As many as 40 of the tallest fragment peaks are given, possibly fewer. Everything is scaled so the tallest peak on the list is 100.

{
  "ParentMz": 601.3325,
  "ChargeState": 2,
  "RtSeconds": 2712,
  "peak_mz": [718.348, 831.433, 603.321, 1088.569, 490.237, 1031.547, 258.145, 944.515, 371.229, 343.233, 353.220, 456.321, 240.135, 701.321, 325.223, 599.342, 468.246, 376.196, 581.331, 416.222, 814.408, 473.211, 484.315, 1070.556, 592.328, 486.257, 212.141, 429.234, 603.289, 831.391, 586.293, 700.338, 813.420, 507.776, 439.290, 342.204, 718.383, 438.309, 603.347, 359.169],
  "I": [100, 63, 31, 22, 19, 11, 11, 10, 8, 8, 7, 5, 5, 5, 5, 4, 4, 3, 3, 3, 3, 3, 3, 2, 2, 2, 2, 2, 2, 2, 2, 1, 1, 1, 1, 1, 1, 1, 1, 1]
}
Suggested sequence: IGSLIDINNSR (high)
Formula: C50H88N16O18
Monoisotopic mass: 1200.6463 Da
Precursor error: +3.5 ppm
Matched intensity: 94%
Bonds covered: 8 of 10
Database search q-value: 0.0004
Stretches of unproven order: N9-R11
Matched peaks: 376.196 y_3 | 490.237 y_4 | 603.321 y_5 | 718.348 y_6 | 831.433 y_7 | 416.222 y_7^2+ | 944.515 y_8 | 1031.547 y_9 | 1088.569 y_10 | 258.145 b_3 | 371.229 b_4 | 484.315 b_5 | 599.342 b_6 | 359.169 y_3-NH3 | 473.211 y_4-NH3 | 586.293 y_5-NH3 | 700.338 y_6-H2O | 701.321 y_6-NH3 | 813.420 y_7-H2O | 814.408 y_7-NH3 | 1070.556 y_10-H2O | 240.135 b_3-H2O | 353.220 b_4-H2O | 581.331 b_6-H2O | 343.233 a_4 | 456.321 a_5 | 592.328 prec-H2O^2+ | 342.204 int. LID | 429.234 int. SLID

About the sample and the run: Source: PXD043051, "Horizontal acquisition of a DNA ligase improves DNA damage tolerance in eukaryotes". The sample was sourced from Adineta vaga. Recorded for this sample: material: whole animal soluble protein extract. Proteolysis: trypsin. Instrument of acquisition: timsTOF Pro.